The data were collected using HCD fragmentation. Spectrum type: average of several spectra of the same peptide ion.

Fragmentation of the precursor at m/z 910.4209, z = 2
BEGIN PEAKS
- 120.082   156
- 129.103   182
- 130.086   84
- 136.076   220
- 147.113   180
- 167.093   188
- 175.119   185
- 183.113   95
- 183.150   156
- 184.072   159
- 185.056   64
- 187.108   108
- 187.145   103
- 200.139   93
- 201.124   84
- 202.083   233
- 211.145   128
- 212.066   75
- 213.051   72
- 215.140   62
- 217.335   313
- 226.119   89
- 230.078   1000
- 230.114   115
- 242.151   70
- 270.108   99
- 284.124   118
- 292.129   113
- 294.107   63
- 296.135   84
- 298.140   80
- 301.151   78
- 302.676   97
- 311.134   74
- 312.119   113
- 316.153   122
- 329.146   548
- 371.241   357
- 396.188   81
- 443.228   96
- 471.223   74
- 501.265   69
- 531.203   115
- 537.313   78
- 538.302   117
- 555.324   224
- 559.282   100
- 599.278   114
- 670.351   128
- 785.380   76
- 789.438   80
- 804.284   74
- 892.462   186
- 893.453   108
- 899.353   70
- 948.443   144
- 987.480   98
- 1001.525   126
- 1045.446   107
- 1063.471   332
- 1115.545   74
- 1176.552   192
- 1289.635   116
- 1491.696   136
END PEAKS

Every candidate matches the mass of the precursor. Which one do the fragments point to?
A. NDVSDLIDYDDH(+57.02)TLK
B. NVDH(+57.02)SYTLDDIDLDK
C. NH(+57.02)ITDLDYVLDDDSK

Selected: A, NDVSDLIDYDDH(+57.02)TLK. The b and y ions that match come to 12 for A, 4 for B and 2 for C.

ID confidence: almost certain, 99%
Fragment matches: 147.11 [y1], 555.32 [y4], 670.35 [y5], 785.38 [y6], 948.44 [y7], 1063.47 [y8], 1176.55 [y9], 1289.64 [y10], 1491.70 [y12], 230.08 [b2], 329.15 [b3], 531.20 [b5], 129.10 [y1-H2O], 130.09 [y1-NH3], 537.31 [y4-H2O], 538.30 [y4-NH3], 212.07 [b2-H2O], 213.05 [b2-NH3], 311.13 [b3-H2O], 312.12 [b3-NH3], 202.08 [a2], 301.15 [a3], 187.11 [int(VS)], 187.15 [int(TL-CO)], 215.14 [int(TL)], 296.14 [int(H(+57.02)T)], 298.14 [int(SDL-H2O)], 316.15 [int(SDL)], 136.08 [immonium Y]